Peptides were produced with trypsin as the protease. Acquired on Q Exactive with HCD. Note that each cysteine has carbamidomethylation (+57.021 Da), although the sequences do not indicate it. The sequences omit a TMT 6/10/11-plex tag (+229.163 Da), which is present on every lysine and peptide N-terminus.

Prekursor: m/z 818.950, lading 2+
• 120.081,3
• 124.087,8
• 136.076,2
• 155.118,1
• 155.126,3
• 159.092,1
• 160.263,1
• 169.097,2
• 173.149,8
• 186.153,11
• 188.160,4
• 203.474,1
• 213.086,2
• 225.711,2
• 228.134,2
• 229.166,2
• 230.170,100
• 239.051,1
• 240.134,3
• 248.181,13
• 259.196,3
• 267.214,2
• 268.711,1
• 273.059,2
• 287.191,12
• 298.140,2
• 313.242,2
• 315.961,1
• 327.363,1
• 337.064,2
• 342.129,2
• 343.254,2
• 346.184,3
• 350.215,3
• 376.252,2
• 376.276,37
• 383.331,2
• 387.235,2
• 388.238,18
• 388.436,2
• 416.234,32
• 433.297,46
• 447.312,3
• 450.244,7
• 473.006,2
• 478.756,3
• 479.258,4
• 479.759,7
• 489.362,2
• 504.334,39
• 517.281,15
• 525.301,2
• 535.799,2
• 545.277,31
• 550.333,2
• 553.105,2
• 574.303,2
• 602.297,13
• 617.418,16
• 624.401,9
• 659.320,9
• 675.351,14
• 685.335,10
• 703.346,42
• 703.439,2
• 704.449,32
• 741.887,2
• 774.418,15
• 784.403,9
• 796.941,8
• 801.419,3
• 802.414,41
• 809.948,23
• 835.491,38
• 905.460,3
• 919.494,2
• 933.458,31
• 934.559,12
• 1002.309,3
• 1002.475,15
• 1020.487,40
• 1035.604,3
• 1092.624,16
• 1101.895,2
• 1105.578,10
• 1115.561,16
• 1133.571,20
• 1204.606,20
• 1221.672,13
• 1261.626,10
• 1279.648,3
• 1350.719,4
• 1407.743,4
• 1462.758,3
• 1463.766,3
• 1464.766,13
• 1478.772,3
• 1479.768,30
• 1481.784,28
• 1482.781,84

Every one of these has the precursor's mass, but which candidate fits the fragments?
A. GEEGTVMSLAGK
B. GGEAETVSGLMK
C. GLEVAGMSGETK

GEEGTVMSLAGK, candidate A.

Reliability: 0.99
Peak annotations: 376.276 -> y1, 433.297 -> y2, 504.334 -> y3, 617.418 -> y4, 704.449 -> y5, 835.491 -> y6, 934.559 -> y7, 1035.604 -> y8, 1092.624 -> y9, 1221.672 -> y10, 1350.719 -> y11, 287.191 -> b1, 416.234 -> b2, 545.277 -> b3, 602.297 -> b4, 703.346 -> b5, 802.414 -> b6, 933.458 -> b7, 1020.487 -> b8, 1133.571 -> b9, 1204.606 -> b10, 1261.626 -> b11, 685.335 -> b5-H2O, 784.403 -> b6-H2O, 1002.475 -> b8-H2O, 1115.561 -> b9-H2O, 259.196 -> a1, 388.238 -> a2, 517.281 -> a3, 574.303 -> a4, 675.351 -> a5, 774.418 -> a6, 905.460 -> a7, 1105.578 -> a9, 809.948 -> precursor-H2O^2, 230.170 -> intact tag